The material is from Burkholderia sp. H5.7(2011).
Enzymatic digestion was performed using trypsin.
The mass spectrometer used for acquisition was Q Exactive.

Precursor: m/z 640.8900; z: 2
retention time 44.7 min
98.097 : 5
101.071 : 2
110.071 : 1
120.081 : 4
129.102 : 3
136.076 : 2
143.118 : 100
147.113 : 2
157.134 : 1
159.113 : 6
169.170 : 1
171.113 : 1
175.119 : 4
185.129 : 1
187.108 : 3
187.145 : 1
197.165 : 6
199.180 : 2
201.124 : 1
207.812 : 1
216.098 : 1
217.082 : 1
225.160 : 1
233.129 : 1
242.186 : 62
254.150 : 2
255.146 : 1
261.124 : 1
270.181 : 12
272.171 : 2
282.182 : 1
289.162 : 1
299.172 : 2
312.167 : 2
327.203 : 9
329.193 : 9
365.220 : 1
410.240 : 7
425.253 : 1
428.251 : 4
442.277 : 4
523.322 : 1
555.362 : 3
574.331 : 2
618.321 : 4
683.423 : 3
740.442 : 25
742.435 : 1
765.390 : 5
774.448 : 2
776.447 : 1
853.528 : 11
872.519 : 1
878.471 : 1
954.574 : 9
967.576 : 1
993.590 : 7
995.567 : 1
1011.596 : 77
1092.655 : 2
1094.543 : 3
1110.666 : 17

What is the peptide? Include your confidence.
- [Carbamidomethyl]-IVGTLGQILGPR (0.85)

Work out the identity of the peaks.
143.12 is a1, 1011.60 is y10, 242.19 is a2, 740.44 is y7, 1110.67 is y11, 270.18 is b2, 853.53 is y8, 954.57 is y9, 329.19 is y3, 327.20 is b3, 410.24 is b4-H2O, 993.59 is y10-H2O, 442.28 is y4, 428.25 is b4, 175.12 is y1, 683.42 is y6, 555.36 is y5, 101.07 is immonium Q, 1092.66 is y11-H2O, 272.17 is y2, 312.17 is y3-NH3, 299.17 is internal LGQ, 523.32 is b5-H2O, 171.11 is b1, 425.25 is y4-NH3, 255.15 is y2-NH3